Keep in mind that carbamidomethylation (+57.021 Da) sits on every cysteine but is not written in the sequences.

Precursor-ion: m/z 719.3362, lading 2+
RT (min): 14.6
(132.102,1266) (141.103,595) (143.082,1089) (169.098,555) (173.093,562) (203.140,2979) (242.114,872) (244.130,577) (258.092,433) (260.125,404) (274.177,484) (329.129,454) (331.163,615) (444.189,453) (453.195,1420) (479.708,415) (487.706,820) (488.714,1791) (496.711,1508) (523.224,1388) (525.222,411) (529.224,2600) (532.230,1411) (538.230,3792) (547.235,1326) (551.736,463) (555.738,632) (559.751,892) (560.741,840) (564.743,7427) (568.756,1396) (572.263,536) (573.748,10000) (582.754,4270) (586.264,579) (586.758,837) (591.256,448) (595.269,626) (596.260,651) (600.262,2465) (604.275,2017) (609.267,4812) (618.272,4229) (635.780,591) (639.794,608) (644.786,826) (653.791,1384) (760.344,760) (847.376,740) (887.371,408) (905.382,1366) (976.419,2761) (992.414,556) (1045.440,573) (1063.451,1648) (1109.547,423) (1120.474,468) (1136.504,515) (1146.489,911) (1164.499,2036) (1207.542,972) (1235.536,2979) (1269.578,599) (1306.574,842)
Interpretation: APCSRSTSESTAAL - 99%
Chemical formula: C56H96N18O24S; Intensity explained: 62%; Cleavages seen: 10 of 13; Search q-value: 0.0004; Observed mass: 1436.658 Da; Stretches of unproven order: A1-P2, S4-R5, S6-T7
Ions assigned: 573.75 b11-H2O²⁺ | 609.27 b12-H2O²⁺ | 582.75 b11²⁺ | 618.27 b12²⁺ | 203.14 y2 | 1235.54 b12 | 976.42 b9 | 1164.50 b11 | 488.71 b9²⁺ | 1063.45 b10 | 532.23 b10²⁺ | 523.22 b10-H2O²⁺ | 653.79 b13²⁺ | 132.10 y1 | 143.08 AA internal | 1207.54 a12 | 1146.49 b11-H2O | 242.11 STA-H2O internal | 1306.57 b13 | 644.79 b13-H2O²⁺ | 760.34 b7 | 847.38 b8 | 331.16 STAA internal | 1269.58 y12 | 141.10 a2 | 244.13 TAA internal | 1045.44 b10-H2O | 173.09 TA internal | 169.10 b2 | 572.26 b5 | 1136.50 a11 | 274.18 y3 | 329.13 b3 | 258.09 PC internal | 1109.55 y11 | 479.71 b9-H2O²⁺ | 260.13 STA internal

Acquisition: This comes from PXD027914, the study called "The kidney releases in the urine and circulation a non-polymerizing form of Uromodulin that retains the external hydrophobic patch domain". Organism(s): Homo sapiens. Conditions of this sample: method: Orbitrap Fusion Lumos, chymotrypsin digest, EThcD. The proteins were cleaved with chymotrypsin. The spectra were recorded with HCD fragmentation.